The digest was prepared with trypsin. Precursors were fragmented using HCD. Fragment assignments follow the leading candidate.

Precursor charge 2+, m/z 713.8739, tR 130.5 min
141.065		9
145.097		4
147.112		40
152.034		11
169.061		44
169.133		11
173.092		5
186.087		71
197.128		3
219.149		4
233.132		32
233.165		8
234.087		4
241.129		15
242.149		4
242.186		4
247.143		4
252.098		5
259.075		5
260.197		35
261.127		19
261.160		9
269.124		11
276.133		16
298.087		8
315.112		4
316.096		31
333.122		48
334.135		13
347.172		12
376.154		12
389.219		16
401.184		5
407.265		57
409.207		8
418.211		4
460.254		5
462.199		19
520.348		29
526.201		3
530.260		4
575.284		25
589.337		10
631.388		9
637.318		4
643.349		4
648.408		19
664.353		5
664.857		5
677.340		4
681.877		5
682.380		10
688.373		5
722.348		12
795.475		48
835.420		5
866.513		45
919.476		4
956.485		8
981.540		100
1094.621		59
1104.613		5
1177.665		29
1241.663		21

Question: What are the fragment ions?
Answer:
981.540	y8
186.087	b2
1094.621	y9
407.265	y3
333.122	b3
795.475	y6
866.513	y7
169.061	b2-NH3
147.112	y1
260.197	y2
233.132	internal M(ox)L-CO
316.096	b3-NH3
520.348	y4
1177.665	y10-CH4SO
1241.663	y10
261.127	internal M(ox)L
648.408	y5
462.199	internal DAFQ
389.219	internal FQL
276.133	internal FQ
376.154	internal M(ox)LD
347.172	internal AFQ
269.124	b3-CH4SO
261.160	internal LF
956.485	b9-CH4SO
233.165	internal LF-CO
460.254	internal AFQL
681.877	precursor-CH4SO++
242.186	y2-H2O
315.112	b3-H2O
242.149	internal QL

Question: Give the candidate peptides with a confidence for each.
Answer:
#1 GQM(ox)LDAFQLFLK [99%]

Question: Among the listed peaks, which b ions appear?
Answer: b2 and b3.

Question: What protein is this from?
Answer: R3H domain-containing protein (AZI86_06600, A0A150WQY0, Bdellovibrio bacteriovorus), residues 71 to 82; number of other genes with the same peptide: 3.

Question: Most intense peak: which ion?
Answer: The ion y8 gives the peak at m/z 981.540; it corresponds to the last 8 residues (DAFQLFLK), charge 1+.